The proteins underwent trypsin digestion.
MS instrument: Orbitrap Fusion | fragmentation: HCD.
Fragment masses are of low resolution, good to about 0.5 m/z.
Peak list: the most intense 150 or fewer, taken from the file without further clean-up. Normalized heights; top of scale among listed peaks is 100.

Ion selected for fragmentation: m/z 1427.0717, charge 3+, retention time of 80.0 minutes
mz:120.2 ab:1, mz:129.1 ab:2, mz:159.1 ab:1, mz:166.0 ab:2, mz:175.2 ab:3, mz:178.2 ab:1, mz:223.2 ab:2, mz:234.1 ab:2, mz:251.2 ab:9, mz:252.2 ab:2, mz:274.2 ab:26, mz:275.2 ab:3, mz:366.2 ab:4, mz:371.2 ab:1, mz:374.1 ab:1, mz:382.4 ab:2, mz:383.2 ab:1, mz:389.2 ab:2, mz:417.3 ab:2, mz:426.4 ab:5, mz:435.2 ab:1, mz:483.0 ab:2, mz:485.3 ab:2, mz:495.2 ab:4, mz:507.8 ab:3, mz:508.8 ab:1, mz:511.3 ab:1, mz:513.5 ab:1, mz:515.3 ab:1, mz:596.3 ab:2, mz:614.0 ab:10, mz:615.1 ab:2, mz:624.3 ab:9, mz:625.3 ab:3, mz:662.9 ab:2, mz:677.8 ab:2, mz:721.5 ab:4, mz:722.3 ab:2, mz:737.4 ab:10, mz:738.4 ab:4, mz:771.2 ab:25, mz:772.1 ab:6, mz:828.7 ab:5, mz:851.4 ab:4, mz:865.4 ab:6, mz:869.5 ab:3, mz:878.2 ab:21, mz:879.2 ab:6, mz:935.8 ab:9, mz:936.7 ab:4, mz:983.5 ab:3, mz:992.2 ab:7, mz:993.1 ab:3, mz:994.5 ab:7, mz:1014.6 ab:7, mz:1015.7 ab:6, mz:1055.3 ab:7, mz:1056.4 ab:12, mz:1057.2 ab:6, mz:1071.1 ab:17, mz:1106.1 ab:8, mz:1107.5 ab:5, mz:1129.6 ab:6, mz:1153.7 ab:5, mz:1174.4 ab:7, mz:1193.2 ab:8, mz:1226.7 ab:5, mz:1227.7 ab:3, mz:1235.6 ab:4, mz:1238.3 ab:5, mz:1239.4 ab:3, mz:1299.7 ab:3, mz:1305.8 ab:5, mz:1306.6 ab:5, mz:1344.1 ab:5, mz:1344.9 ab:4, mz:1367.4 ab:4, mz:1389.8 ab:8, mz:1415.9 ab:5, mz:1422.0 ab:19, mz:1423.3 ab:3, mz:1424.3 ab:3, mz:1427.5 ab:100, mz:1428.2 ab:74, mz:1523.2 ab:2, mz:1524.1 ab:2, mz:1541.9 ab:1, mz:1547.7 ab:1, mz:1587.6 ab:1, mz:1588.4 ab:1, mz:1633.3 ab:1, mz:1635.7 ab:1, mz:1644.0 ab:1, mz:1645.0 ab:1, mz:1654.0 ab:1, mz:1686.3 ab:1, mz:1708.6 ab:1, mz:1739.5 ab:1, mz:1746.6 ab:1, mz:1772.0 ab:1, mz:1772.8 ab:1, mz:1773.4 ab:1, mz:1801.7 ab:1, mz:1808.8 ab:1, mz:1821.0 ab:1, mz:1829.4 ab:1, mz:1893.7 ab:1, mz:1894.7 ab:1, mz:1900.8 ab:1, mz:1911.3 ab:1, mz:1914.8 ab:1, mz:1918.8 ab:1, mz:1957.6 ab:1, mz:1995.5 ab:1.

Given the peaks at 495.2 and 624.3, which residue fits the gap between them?
The spacing comes out at 129.1. That corresponds to glutamate (E), residue mass 129.0.

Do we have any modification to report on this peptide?
None.

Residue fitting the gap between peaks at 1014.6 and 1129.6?
It works out to 115.0, which fits aspartate (D) (residue mass 115.0).

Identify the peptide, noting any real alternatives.
LHDEEIQELQAQIQEQHVQIDVDVSKPDLTAALRDVR (prob. 0.99)

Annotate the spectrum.
175.2 y1; 274.2 y2; 389.2 y3; 1014.6 y9; 507.8 y9(2+); 1129.6 y10; 1226.7 y11; 614.0 y11(2+); 677.8 y12(2+); 721.5 y13(2+); 771.2 y14(2+); 828.7 y15(2+); 878.2 y16(2+); 935.8 y17(2+); 1056.4 y19(2+); 1106.1 y20(2+); 1174.4 y21(2+); 1238.3 y22(2+); 1423.3 y25(2+); 1772.0 y31(2+); 1344.1 y35(3+); 1389.8 y36(3+); 251.2 b2; 366.2 b3; 495.2 b4; 624.3 b5; 737.4 b6; 865.4 b7; 994.5 b8; 1107.5 b9; 1235.6 b10; 1306.6 b11; 1633.3 b28(2+); 371.2 y3-18; 223.2 a2; 625.3 b5 13C; 738.4 b6 13C; 1015.7 y9 13C; 1227.7 y11 13C

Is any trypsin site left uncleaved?
The sequence shows 1: after R34.

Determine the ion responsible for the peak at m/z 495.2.
The ion b4 accounts for m/z 495.2: the first 4 residues (LHDE), charge 1+.

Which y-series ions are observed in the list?
y1, y2, y3, y9, y10, y11, y12, y13, y14, y15, y16, y17, y19, y20, y21, y22, y25, y31, y35 and y36.

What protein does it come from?
Vimentin (Vim, P20152), residues 237 to 273.